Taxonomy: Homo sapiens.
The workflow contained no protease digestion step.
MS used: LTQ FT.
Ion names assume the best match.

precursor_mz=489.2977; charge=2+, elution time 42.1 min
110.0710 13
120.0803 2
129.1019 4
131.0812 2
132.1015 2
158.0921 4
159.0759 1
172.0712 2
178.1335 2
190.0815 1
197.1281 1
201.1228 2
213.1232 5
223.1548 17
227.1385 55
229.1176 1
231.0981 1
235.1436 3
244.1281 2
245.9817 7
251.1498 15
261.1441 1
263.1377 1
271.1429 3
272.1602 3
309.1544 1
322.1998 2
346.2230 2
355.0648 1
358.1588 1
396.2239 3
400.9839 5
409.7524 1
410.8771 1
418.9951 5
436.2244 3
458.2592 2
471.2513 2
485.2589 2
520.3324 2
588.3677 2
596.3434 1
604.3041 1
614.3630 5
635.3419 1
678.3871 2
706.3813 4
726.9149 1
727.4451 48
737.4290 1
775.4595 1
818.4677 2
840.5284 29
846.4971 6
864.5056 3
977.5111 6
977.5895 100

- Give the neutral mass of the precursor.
  976.581 Da, where the mass equals 2 times (m/z − 1.00728).

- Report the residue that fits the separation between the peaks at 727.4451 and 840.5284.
  The two peaks differ by 113.0833; this matches leucine or isoleucine (L/I), residue mass 113.0841.

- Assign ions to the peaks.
  y(1) +L	132.10
y(5)	458.26
y(6) +R	614.36
y(7) +L	727.45
y(8) +I	840.53
b(2) +HI	251.15
b(4) +LR	520.33
b(7) +PGT	775.46
b(8) +A	846.50
y(6)-H2O	596.34
b(3)-H2O	346.22
a(2)	223.15
precursor	977.59
imm H	110.07

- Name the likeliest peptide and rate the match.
  HILRPGTAL - 99%

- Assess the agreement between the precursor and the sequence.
  Theory gives m/z 489.2982; the error is then -1.0 ppm.

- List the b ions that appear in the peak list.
  b2, b4, b7 and b8.

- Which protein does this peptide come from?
  Epiplakin (EPPK1, P58107), residues 1594 to 1602.

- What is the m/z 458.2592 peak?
  m/z 458.2592 is due to y(5), that is, the last 5 residues (PGTAL), charge 1+.